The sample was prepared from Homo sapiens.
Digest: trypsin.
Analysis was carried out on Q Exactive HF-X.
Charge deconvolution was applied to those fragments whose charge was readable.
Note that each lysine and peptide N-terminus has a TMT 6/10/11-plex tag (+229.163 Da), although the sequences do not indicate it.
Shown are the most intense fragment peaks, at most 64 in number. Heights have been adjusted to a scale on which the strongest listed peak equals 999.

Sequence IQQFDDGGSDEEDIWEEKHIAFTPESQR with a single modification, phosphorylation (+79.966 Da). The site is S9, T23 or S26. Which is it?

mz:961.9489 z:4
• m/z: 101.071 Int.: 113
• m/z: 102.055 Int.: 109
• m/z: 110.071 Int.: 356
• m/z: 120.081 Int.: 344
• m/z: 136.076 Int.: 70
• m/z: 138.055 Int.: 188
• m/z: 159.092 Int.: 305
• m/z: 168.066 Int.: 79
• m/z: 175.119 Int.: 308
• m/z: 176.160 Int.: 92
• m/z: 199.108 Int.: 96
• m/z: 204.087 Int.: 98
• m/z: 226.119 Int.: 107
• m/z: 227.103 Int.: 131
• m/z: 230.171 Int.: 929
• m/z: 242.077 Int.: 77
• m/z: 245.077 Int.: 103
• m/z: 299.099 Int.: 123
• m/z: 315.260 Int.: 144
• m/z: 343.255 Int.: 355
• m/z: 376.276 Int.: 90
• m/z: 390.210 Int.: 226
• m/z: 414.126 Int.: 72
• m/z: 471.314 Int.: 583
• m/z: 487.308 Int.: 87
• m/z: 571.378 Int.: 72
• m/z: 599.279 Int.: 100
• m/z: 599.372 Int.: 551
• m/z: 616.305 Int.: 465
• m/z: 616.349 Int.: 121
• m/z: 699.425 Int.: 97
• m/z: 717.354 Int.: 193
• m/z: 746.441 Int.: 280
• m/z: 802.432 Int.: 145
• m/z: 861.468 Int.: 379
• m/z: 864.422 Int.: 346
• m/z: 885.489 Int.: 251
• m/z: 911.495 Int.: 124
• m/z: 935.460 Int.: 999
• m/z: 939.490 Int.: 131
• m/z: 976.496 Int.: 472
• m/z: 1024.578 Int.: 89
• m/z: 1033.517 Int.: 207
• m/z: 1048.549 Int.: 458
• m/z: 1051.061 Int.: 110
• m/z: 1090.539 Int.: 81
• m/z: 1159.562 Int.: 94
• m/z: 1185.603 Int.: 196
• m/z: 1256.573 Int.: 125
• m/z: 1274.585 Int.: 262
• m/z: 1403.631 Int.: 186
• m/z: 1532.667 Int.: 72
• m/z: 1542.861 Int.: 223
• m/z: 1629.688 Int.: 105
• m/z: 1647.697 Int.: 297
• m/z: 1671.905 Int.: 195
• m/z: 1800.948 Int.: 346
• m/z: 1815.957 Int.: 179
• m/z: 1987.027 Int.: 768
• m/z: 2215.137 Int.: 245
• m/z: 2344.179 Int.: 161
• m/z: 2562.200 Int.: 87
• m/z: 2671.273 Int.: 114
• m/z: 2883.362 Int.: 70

The observation of y8 at 935.460, y9 at 1048.549 and y14 at 1987.027 is consistent with S9 and inconsistent with T23. Placement on S9 fits y5 at 616.305, y8 at 935.460 and y14 at 1987.027; placement on S26 does not. Site = S9; peptide = IQQFDDGGS(+79.97)DEEDIWEEKHIAFTPESQR.

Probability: 99%
Assignments: 101.071 immonium Q | 102.055 immonium E | 110.071 immonium H | 120.081 immonium F | 159.092 immonium W | 175.119 y1 | 199.108 int. TP | 227.103 int. PE | 230.171 intact tag | 245.077 int. DE | 315.260 a1 | 343.255 b1 | 390.210 y3 | 471.314 b2 | 487.308 int. EK | 571.378 a3 | 599.279 y5-17 | 599.372 b3 | 616.305 y5 | 616.349 int. EEK | 717.354 y6 | 746.441 b4 | 802.432 int. WEEK | 861.468 b5 | 864.422 y7 | 935.460 y8 | 976.496 b6 | 1033.517 b7 | 1048.549 y9 | 1090.539 b8 | 1159.562 b9-98 | 1185.603 y10 | 1274.585 b10-98 | 1403.631 b11-98 | 1532.667 b12-98 | 1542.861 y11 | 1647.697 b13-98 | 1671.905 y12 | 1800.948 y13 | 1987.027 y14 | 2215.137 y16 | 2344.179 y17 | 2562.200 b18-98